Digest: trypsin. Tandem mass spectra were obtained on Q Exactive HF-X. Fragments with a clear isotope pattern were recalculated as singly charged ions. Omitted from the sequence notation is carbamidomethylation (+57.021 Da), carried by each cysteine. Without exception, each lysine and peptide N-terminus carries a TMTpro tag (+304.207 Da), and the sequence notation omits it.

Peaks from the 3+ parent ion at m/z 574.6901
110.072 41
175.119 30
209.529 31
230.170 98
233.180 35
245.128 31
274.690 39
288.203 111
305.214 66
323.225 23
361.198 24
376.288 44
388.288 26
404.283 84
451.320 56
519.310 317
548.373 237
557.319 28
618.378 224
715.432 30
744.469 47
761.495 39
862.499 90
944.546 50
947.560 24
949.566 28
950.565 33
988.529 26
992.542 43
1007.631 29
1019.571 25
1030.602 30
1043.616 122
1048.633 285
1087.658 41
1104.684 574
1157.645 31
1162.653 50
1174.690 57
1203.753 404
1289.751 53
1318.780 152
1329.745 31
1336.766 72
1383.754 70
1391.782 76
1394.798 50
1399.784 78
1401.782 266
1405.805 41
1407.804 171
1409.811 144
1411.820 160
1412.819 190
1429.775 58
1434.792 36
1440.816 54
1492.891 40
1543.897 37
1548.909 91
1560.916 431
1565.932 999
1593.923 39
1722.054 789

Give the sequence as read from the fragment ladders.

Neutral precursor mass: 1721.048 Da, from m/z 574.6901 at charge 3+.

y ions, from the C-terminus, starting at water plus a proton (19.018):
y1 451.320: +432.302 = K(+304.21)
y2 548.373: +97.053 = P
y4 761.495: +213.122 = a gap that fits G + R, or N + V (order open)
y6 1007.631: +246.136 = a gap that fits F + V (order open)
y7 1104.684: +97.053 = P
y8 1203.753: +99.069 = V
y9 1318.780: +115.027 = D
From the last y ion to the whole peptide (MH+): 403.28 = V with the terminal +304.21

With a proton (1.007) as the starting point, the b ladder from the N-terminus reads:
b1 404.283: +403.276 = V with the terminal +304.21
b2 519.310: +115.027 = D
b3 618.378: +99.068 = V
b4 715.432: +97.054 = P
b5 862.499: +147.067 = F
b ion 1174.690: +312.191 = possibly R + R
From the final b ion to the whole peptide (MH+ minus water): 529.36 = a gap that fits K(+304.21) + P (order open)

From b 862.499, y 761.495 and the neutral mass: 99.07 = V

Putting the steps together: VDVPFV[213.122]PK. This is not a full sequence.

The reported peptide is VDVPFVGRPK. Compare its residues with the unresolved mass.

- GR: calculated 213.123, observed 213.122
The whole peptide comes to 1721.049 Da, against 1721.048 measured.

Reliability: very high, 99%
Fragment ions: {"274.690": "y2^2", "305.214": "whole tag", "376.288": "a1", "404.283": "b1", "451.320": "y1", "519.310": "b2", "548.373": "y2", "557.319": "int. PFVGR", "618.378": "b3", "715.432": "b4", "744.469": "y4-17", "761.495": "y4", "862.499": "b5", "1007.631": "y6", "1087.658": "y7-17", "1104.684": "y7", "1174.690": "b8", "1203.753": "y8", "1318.780": "y9", "1722.054": "precursor"}